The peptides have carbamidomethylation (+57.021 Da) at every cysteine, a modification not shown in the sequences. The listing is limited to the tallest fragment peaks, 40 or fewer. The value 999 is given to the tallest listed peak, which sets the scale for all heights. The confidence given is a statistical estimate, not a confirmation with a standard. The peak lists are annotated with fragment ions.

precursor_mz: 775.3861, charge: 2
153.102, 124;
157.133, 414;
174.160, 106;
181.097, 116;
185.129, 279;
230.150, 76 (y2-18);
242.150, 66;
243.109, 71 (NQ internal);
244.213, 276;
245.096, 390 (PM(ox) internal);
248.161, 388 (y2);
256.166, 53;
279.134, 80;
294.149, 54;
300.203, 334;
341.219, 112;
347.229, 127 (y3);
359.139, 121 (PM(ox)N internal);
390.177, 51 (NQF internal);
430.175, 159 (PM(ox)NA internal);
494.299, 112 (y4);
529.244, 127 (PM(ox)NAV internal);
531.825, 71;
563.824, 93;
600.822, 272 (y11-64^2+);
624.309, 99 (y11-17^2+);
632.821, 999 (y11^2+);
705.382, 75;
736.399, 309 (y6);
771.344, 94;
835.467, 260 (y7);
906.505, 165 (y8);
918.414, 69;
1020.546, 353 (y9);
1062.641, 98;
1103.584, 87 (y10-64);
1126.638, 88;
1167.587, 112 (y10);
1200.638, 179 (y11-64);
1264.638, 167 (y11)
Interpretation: GDIPM(ox)NAVNQFVTK, probability 99%
Formula: C67H108N18O22S
Monoisotopic mass: 1548.7606 Da
Share of listed intensity explained: 64%
Measured neutral mass: 1548.758 Da

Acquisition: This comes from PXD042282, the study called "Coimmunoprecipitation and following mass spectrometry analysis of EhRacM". The sample was sourced from Entamoeba histolytica HM-1:IMSS. Recorded for this sample: strain: HM-1:IMSS; material: trophozoites; genotype: HA-EhRacM overexpression; treatment: DSP crosslinking; medium: BIS medium; extract: anti-HA co-immunoprecipitation eluate. The protein sample was treated with trypsin for digestion. The mass spectrometer used for acquisition was Orbitrap Fusion Lumos.